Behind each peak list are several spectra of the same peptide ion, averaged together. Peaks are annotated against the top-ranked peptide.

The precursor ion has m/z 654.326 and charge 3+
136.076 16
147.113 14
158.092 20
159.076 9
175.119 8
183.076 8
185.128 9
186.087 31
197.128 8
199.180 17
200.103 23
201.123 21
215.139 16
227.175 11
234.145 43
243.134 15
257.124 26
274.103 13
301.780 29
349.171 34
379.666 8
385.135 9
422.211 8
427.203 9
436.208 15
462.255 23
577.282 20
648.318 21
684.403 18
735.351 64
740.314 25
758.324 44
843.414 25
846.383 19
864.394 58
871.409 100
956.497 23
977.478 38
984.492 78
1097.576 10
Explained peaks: 147.113 = y1 +K | 234.145 = y2 +S | 349.171 = y3 +D | 462.255 = y4 +I | 577.282 = y5 +D | 648.318 = y6 +A | 735.351 = y7 +S | 864.394 = y8 +E | 977.478 = y9 +L | 758.324 = b7 | 379.666 = b7 2+ | 871.409 = b8 +L | 436.208 = b8 2+ | 984.492 = b9 +L | 1097.576 = b10 +L | 846.383 = y8-H2O | 740.314 = b7-H2O | 427.203 = b8-H2O 2+ | 843.414 = a8 | 956.497 = a9 | 159.076 = int(SA) | 197.128 = int(TL-H2O) | 199.180 = int(LL-CO) | 215.139 = int(TL) | 227.175 = int(LL) | 243.134 = int(LE) | 274.103 = int(SAD)
Candidate: C(cam)GDRPATLLLESADIDSK, probability 0.99
Elemental formula: C81H137N23O31S
Bond coverage: 11 of 17
Protein match: Anthranilate synthase component 1 (trpE, P00895)
Residues: 29-46
Order not fixed by the main ion series: C1-T7

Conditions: The biological material was derived from Escherichia coli. Fragmentation was done with HCD.